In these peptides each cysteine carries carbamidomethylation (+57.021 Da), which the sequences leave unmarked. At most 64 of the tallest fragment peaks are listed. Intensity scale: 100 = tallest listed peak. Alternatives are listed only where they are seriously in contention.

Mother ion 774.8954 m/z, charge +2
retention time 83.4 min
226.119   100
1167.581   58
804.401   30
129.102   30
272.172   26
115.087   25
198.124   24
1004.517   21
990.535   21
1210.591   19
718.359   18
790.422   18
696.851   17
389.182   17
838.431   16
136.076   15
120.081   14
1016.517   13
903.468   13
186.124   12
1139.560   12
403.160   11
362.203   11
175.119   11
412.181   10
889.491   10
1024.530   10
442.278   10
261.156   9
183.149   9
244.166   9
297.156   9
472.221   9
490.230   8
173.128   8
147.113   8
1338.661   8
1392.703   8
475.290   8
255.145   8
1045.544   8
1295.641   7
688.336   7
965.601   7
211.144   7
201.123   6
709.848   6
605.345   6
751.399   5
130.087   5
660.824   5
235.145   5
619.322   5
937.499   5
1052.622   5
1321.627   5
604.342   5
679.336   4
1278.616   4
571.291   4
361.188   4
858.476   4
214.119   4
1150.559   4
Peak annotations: y1 +K (147.113) | y2 +N (261.156) | y3 +T (362.203) | y4 +L (475.290) | y6 +FE (751.399) | y7 +S (838.431) | y8 +V (937.499) | y9 +S (1024.530) | y10 +D (1139.560) | y11 +A (1210.591) | y12 +Q (1338.661) | y13^2+ +P (718.359) | b2 +LP (211.144) | y1-H2O (129.102) | y1-NH3 (130.087) | y12-NH3 (1321.627) | y12-H2O^2+ (660.824) | y13-NH3^2+ (709.848) | a2 (183.149) | internal PQA (297.156) | internal PQAD (412.181) | immonium F (120.081)
Likeliest peptide: LPQADSVSFELTNK
Confidence: very high, 99%
Matched intensity: 28%
Organism: Tenebrio molitor

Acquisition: Species sampled: Tenebrio molitor. Conditions of this sample: material: ovary; time: 1 days post-eclosion. The digest was prepared with trypsin. Acquired on Q Exactive HF with HCD.